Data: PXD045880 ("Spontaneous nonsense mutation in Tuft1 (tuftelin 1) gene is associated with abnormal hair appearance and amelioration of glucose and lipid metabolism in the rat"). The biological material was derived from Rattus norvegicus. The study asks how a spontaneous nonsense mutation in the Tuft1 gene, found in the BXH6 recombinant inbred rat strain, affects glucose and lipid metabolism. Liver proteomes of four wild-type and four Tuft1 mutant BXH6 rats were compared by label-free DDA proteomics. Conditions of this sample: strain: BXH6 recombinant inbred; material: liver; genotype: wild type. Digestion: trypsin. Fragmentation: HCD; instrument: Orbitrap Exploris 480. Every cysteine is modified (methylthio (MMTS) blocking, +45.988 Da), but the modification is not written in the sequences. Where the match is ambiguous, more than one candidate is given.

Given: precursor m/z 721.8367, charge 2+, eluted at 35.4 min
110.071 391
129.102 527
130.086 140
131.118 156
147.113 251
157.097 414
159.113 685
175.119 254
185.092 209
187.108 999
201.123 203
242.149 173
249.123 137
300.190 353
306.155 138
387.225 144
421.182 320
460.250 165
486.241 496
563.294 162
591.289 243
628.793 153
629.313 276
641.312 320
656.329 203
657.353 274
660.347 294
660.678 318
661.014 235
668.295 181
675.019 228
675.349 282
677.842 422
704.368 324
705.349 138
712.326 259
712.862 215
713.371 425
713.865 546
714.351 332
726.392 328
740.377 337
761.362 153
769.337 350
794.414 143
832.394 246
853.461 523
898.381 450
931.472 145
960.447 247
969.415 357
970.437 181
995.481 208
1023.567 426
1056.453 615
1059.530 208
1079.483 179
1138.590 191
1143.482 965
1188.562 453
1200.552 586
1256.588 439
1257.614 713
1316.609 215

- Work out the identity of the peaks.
  y1 +K: 147.113
y6: 668.295
y7 +T: 769.337
y8 +E: 898.381
y9 +A: 969.415
y10 +S: 1056.453
y11 +S: 1143.482
y12 2+ +L: 628.793
b2 +SV: 187.108
b3 +L: 300.190
b4 +S: 387.225
y1-H2O: 129.102
y1-NH3: 130.086
y4-NH3: 421.182
y11-CH4SO: 1079.483
b7-H2O: 656.329
a2: 159.113

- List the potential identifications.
  1. SVLSSAETTEM[+15.9949]SGK: 99%